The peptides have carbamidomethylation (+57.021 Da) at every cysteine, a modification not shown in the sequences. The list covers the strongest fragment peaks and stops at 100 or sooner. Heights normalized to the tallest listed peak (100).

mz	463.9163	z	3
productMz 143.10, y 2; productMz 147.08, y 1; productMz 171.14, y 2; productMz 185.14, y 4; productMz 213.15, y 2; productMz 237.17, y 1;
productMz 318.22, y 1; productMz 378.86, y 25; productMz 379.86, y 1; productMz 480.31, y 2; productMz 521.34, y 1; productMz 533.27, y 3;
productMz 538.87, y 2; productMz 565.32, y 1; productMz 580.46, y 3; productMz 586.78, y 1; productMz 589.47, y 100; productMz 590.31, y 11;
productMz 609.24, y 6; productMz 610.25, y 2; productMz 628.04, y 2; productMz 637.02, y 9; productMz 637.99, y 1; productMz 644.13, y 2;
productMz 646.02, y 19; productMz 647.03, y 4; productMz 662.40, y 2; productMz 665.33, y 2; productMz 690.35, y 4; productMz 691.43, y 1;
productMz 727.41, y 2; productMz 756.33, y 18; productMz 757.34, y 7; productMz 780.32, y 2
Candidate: VLTREEEMALAK
Chance of being right: 99%
Other possibilities: none
Modifications: none; Calculated mass: 1388.7334 Da; Precursor mass error: -4.5 ppm; Share of listed intensity explained: 57%; Bonds covered: 3 of 11; Source protein: RNA polymerase sigma factor (B9G79_02865, A0A1Z3N533); Protein positions: 115-126; Species: Bdellovibrio bacteriovorus; Order taken from the database: T3-E7, M8-K12
Peak identities:
m/z 185.14: a2
m/z 213.15: b2
m/z 533.27: y5
m/z 580.46: y10-18^2
m/z 589.47: y10^2
m/z 637.02: y11-18^2
m/z 646.02: y11^2

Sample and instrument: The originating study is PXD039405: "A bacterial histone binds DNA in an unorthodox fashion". The sample: organism: Bdellovibrio bacteriovorus; material: cells; extract: sucrose gradient top fraction (soluble cytosolic proteins); method: LTQ Orbitrap Velos, CID, 120 min stepped gradient. Enzyme: trypsin. Fragmentation | CID. Low-resolution MS/MS; allow 0.5 m/z on fragment masses.